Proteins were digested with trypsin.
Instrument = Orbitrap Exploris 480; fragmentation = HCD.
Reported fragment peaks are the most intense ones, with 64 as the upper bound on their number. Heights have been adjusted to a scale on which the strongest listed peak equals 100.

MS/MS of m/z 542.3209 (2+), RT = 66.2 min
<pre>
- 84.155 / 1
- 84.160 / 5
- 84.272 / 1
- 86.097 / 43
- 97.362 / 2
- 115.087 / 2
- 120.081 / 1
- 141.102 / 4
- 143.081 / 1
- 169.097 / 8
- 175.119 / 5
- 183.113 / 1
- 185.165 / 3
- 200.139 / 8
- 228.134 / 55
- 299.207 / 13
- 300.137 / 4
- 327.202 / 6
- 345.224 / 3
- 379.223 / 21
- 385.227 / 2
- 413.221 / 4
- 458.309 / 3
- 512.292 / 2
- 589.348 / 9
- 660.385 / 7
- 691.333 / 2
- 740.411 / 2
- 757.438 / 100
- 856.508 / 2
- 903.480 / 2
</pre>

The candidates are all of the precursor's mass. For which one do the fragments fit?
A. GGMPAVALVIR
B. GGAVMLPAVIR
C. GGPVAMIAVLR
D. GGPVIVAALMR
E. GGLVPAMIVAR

Option E, GGLVPAMIVAR. Counting the matched b and y ions gives 1 for A, 2 for B, 2 for C, 2 for D and 10 for E.

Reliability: 0.99
Fragment ions: immonium L/I (86.10); int PA-CO (141.10); int PA (169.10); y1 (175.12); a3 (200.14); b3 (228.13); a4 (299.21); int PAM (300.14); b4 (327.20); y3 (345.22); y7++ (379.22); int PAMI (413.22); y4 (458.31); int PAMIV (512.29); y5 (589.35); y6 (660.39); y7-NH3 (740.41); y7 (757.44); y8 (856.51)